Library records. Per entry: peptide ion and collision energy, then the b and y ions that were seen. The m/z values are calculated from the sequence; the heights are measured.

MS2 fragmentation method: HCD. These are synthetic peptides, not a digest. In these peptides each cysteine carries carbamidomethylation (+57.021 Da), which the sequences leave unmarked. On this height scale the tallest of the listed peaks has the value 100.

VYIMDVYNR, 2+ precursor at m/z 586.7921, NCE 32
175.119 9 y1
263.139 74 b2
289.162 3 y2
376.223 9 b3
452.225 14 y3
551.294 42 y4
622.291 1 b5
666.321 53 y5
797.361 94 y6
910.445 100 y7
1073.508 16 y8

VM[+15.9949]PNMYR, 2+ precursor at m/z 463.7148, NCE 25
175.119 1 y1
247.111 20 b2
340.663 8 y5(2+)
414.181 7 y6(2+)
469.223 1 y3
583.266 1 y4
680.318 100 y5
827.354 1 y6

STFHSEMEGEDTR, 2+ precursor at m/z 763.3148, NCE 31
175.119 7 y1
189.087 6 b2
276.167 96 y2
391.194 3 y3
473.214 19 b4
560.246 13 b5
577.258 17 y5
595.741 55 y10(2+)
669.275 17 y11(2+)
689.289 10 b6
706.300 12 y6
719.799 3 y12(2+)
820.329 3 b7
837.341 22 y7
949.372 7 b8
966.383 28 y8
1053.415 100 y9
1190.474 20 y10
1250.463 19 b11
1337.543 3 y11

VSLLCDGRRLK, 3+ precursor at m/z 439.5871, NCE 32
147.113 2 y1
187.108 7 b2
315.214 15 y5(2+)
452.743 8 y7(2+)
509.285 21 y8(2+)
565.827 43 y9(2+)
609.343 100 y10(2+)
629.421 2 y5

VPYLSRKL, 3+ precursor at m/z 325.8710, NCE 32
132.102 5 y1
197.128 2 b2
260.197 9 y2
308.711 4 y5(2+)
390.242 11 y6(2+)
416.298 4 y3
438.769 3 y7(2+)
503.330 74 y4
616.414 100 y5
779.477 94 y6

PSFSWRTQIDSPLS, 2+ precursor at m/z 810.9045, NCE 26
185.092 17 b2
219.134 10 y2
316.187 100 y3
332.160 12 b3
403.219 27 y4
518.246 11 y5
552.285 7 b9(2+)
609.799 21 b10(2+)
631.330 8 y6
653.315 46 b11(2+)
701.841 53 b12(2+)
758.383 66 b13(2+)
761.373 10 b6
862.421 8 b7
990.479 25 b8
1016.537 11 y9
1103.563 39 b9
1202.616 12 y10
1218.590 48 b10
1289.648 10 y11
1305.622 82 b11
1436.717 9 y12

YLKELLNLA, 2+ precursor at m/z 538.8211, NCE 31
203.139 61 y2
277.155 24 b2
317.182 5 y3
324.192 3 b5(2+)
380.734 4 b6(2+)
405.250 5 b3
430.266 2 y4
437.755 15 b7(2+)
494.297 10 b8(2+)
534.292 20 b4
647.376 42 b5
760.460 56 b6
800.488 37 y7
874.503 100 b7
913.572 5 y8
987.587 3 b8

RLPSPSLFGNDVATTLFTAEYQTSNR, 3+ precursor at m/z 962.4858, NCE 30
175.119 14 y1
270.192 13 b2
289.162 6 y2
376.194 21 y3
454.277 20 b4
477.242 34 y4
592.807 36 b11(2+)
605.300 44 y5
638.362 7 b6
642.341 21 b12(2+)
677.859 27 b13(2+)
751.446 34 b7
768.363 62 y6
778.907 5 b15(2+)
835.449 6 b16(2+)
897.406 51 y7
898.515 14 b8
968.443 61 y8
1069.491 78 y9
1184.606 42 b11
1216.559 100 y10
1283.674 14 b12
1329.643 26 y11
1354.711 19 b13
1430.691 14 y12

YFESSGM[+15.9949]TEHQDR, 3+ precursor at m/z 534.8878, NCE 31
175.119 27 y1
278.135 4 y4(2+)
290.146 14 y2
311.139 42 b2
393.180 7 y6(2+)
418.204 28 y3
440.182 5 b3
466.698 8 y7(2+)
495.209 39 y8(2+)
527.214 4 b4
538.725 55 y9(2+)
555.263 53 y4
582.241 98 y10(2+)
646.762 100 y11(2+)
684.306 24 y5
720.296 43 y12(2+)
785.354 38 y6
932.389 5 y7
989.411 14 y8
1076.443 7 y9
1163.475 10 y10

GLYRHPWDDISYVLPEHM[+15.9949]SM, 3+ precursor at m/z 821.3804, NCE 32
362.698 3 b6(2+)
374.144 4 y6(2+)
384.126 13 y3
455.738 10 b7(2+)
490.277 15 b4
513.251 18 b8(2+)
521.185 18 y4
561.752 4 y9(2+)
570.765 100 b9(2+)
627.336 51 b5
661.810 54 y11(2+)
670.823 31 b11(2+)
747.280 52 y6
752.354 16 b12(2+)
801.889 10 b13(2+)
860.364 27 y7
910.468 5 b7
959.432 11 y8
1025.495 8 b8
1122.496 4 y9
1140.522 17 b9
1209.528 8 y10
1253.606 3 b10
1322.612 4 y11
1340.638 4 b11
1602.770 4 b13